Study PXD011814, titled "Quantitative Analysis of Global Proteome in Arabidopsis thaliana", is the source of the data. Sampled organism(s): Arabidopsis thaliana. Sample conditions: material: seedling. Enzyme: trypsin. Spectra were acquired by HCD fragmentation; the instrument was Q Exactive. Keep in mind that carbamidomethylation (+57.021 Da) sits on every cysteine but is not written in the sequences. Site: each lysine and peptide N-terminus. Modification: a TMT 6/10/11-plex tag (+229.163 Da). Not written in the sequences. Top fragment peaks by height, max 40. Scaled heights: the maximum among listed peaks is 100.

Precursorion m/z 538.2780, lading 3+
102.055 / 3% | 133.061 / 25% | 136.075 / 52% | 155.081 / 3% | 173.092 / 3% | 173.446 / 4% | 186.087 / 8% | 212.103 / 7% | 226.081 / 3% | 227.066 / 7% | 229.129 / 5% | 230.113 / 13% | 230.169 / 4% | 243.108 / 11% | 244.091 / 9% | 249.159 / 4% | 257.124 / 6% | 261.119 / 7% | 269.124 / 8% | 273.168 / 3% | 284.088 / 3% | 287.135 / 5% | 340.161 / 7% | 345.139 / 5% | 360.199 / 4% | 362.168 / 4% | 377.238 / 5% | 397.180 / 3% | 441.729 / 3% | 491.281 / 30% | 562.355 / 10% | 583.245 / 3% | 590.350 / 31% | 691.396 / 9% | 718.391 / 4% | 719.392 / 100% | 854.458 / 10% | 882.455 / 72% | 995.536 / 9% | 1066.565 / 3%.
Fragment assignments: b4 (719.392) | b5 (882.455) | immonium Y (136.075) | b3 (590.350) | b2 (491.281) | y1 (133.061) | int. TQ (230.113) | y2-H2O (243.108) | a5 (854.458) | a3 (562.355) | y2-NH3 (244.091) | b6 (995.536) | a4 (691.396) | int. AGG (186.087) | y2 (261.119) | int. TQ-H2O (212.103) | int. AGGA (257.124) | b1 (377.238) | y3-NH3 (345.139) | int. GGAT (287.135) | tag ion (230.169) | y3 (362.168) | immonium E (102.055) | int. AT (173.092) | int. AT-H2O (155.081)
Hits: {"FNVEYIAGGATQN": "99%"}
Modified residues: only the fixed ones
Calculated mass: 1611.8096 Da
Intensity explained: 87%
Bonds covered: 9 of 12
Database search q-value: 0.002
Precursor neutral mass: 1611.812 Da
Termini: one end was not made by the enzyme